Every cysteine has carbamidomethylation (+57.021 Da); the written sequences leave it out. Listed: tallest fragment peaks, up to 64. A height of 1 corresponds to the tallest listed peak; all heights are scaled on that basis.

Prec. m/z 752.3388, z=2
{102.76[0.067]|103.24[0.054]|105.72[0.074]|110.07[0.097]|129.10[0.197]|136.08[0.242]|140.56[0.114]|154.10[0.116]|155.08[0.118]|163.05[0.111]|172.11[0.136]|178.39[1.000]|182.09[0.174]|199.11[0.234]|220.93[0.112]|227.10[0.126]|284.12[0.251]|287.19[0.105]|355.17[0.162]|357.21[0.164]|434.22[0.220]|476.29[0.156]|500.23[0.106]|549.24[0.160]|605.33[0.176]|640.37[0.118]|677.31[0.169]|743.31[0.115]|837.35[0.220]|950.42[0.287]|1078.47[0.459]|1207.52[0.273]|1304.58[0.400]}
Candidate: QAPEGALCQDCVR
Probability: 99%
Mods: only the fixed ones | Molecular formula: C59H98N20O22S2 | Theoretical neutral mass: 1502.6606 Da | Error: +1.6 ppm | Intensity explained: 45% | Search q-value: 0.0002 | Species: Homo sapiens | Neutral mass: 1502.663 Da
Annotated peaks:
1078.47 → y9
1304.58 → y11
950.42 → y7
1207.52 → y10
284.12 → internal PEG
837.35 → y6
434.22 → y3
182.09 → b2-H2O
677.31 → y5
355.17 → internal APEG
549.24 → y4
172.11 → a2

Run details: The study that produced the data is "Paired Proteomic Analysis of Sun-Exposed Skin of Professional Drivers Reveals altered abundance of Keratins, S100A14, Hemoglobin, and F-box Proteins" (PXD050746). Derived from Homo sapiens. Experimental condition: material: facial skin (microdermabrasion sample). Protease for the digest: trypsin. Instrument used: Orbitrap Fusion Lumos. Fragmentation used: HCD.